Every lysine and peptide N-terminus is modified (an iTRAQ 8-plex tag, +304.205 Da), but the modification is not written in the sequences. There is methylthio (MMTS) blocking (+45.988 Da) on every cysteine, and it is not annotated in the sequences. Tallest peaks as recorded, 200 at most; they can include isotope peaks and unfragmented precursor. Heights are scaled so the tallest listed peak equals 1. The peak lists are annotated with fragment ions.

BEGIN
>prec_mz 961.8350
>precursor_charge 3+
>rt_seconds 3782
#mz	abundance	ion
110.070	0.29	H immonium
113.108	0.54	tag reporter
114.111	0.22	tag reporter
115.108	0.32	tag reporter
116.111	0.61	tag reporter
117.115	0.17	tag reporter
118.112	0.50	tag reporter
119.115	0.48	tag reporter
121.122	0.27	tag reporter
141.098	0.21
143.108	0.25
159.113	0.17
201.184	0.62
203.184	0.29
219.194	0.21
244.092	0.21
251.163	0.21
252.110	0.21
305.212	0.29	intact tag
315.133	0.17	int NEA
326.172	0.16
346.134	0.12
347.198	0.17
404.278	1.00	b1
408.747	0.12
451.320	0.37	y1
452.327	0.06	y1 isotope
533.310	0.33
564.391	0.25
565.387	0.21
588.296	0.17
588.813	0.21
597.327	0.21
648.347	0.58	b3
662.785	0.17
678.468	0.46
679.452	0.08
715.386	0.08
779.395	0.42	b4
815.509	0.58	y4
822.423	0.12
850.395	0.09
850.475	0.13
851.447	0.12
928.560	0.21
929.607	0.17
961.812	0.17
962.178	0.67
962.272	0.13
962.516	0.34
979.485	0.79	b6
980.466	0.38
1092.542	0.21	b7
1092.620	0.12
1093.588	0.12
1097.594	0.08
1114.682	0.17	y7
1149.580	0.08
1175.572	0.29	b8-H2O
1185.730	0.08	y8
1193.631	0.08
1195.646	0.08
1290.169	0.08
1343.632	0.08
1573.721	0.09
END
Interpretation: VEDMAELTCLNEASVLHNLK
Assignment confidence: 90%
Explained intensity: 50%; Neutral mass: 2882.483 Da; Order taken from the database: E2-D3, A5-E6, T8-E12, S14-L16, H17-L19

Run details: The material is from Homo sapiens. Cleavage enzyme: trypsin. MS instrument: TripleTOF 5600.